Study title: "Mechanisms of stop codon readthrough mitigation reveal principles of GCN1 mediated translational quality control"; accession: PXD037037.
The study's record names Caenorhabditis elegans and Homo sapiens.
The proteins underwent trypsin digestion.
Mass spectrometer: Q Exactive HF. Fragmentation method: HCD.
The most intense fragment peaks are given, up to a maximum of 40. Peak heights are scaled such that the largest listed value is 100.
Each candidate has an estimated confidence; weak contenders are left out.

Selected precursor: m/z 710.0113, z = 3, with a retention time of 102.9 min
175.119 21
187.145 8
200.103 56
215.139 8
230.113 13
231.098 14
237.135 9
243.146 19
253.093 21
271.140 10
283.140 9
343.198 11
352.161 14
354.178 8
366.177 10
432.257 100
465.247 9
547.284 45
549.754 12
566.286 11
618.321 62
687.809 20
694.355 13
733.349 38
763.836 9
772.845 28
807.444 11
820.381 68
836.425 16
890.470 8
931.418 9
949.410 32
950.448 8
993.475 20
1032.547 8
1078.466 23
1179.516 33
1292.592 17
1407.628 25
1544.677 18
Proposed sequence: AAGATIVHDITEESDADGSIR - high, 99%
Mods: none | Precursor mass error: +1.9 ppm | Explained intensity: 86% | Backbone bonds with an ion: 14 of 20 | Neutral mass: 2127.012 Da
Interpreted peaks: 175.119: y1, 187.145: internal TI-28, 200.103: b3, 215.139: internal TI, 230.113: internal GAT, 231.098: internal TE, 237.135: internal VH, 243.146: a4, 253.093: internal HD, 271.140: b4, 343.198: internal GATI, 352.161: internal VHD, 354.178: b5-18, 366.177: internal HDI, 432.257: y4, 465.247: internal IVHD, 547.284: y5, 618.321: y6, 733.349: y7, 763.836: y14-18^2+, 772.845: y14^2+, 820.381: y8, 836.425: b9, 931.418: y9-18, 993.475: y19^2+, 1032.547: b11-18, 1078.466: y10, 1179.516: y11, 1292.592: y12, 1407.628: y13, 1544.677: y14